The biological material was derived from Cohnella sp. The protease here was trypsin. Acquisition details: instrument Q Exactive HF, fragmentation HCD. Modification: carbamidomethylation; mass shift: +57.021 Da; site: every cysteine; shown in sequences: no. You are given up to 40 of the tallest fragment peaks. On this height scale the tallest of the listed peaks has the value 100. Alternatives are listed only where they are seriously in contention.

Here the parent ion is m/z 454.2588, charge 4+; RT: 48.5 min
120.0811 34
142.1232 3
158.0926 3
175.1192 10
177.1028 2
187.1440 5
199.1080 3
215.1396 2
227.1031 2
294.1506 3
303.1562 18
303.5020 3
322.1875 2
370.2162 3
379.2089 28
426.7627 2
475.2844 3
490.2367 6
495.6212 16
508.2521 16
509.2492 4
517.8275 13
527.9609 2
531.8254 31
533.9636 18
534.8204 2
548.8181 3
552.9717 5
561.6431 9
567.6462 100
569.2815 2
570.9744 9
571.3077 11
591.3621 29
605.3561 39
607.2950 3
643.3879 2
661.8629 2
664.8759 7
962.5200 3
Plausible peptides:
1. LTDRPIRPLFPEGFR | 99%
Monoisotopic mass: 1812.9999 Da | Precursor mass error: +3.4 ppm | Cleavages seen: 11 of 14 | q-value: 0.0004 | Measured neutral mass: 1813.006 Da | Stretches of unproven order: P5-P8
Assigned peaks: 120.0811 immonium F | 158.0926 y1-NH3+ | 175.1192 y1+ | 187.1440 a2+ | 199.1080 internal PE-CO | 215.1396 b2+ | 227.1031 internal PE | 294.1506 y5-H2O++ | 303.1562 y5++ | 322.1875 y2+ | 379.2089 y3+ | 475.2844 b8++ | 490.2367 y4-H2O+ | 495.6212 y12+++ | 508.2521 y4+ | 531.8254 b9++ | 533.9636 y13+++ | 567.6462 y14+++ | 605.3561 b10++ | 664.8759 y11++